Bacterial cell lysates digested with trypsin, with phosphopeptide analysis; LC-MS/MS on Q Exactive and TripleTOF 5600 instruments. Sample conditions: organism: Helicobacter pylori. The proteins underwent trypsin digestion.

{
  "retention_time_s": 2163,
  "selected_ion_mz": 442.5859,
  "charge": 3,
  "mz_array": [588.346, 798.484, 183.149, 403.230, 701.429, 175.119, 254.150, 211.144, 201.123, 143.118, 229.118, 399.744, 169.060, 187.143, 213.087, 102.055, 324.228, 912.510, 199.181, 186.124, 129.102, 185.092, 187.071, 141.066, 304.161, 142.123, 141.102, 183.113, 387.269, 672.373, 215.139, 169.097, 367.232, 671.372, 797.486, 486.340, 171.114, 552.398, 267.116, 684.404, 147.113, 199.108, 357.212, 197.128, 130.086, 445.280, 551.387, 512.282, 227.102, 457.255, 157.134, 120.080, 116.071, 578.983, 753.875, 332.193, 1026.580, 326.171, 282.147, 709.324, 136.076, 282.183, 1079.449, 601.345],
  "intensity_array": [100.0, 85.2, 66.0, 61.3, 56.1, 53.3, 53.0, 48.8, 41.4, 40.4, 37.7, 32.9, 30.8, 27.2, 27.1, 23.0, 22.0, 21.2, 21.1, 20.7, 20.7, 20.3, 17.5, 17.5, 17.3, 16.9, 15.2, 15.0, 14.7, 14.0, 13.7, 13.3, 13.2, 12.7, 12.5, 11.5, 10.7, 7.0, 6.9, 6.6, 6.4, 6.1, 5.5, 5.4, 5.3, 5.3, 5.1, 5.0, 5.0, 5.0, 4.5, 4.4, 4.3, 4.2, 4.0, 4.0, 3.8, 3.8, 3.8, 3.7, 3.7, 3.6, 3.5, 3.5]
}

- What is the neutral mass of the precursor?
  The expression (m/z − 1.00728) × 3 evaluates to 1324.736 Da.

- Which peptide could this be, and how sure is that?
  EGIIDPLK[+57.0215]VER - fairly high, 90%

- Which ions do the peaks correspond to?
  175.12 = y1 +R | 304.16 = y2 +E | 403.23 = y3 +V | 588.35 = y4 +K[+57.0215] | 701.43 = y5 +L | 798.48 = y6 +P | 399.74 = y6²⁺ | 457.26 = y7²⁺ +D | 187.07 = b2 +EG | 684.40 = y5-NH3 | 169.06 = b2-H2O | 282.15 = b3-H2O | 102.06 = a1 | 326.17 = IDP internal

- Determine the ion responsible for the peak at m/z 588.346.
  The peak at m/z 588.346 belongs to y4, i.e. the last 4 residues (KVER), charge 1+.

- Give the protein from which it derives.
  Chaperonin GroEL (groEL, P42383, Helicobacter pylori), residues 488 to 498.

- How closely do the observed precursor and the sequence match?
  The calculated m/z is 442.5856, so the error is +0.6 ppm.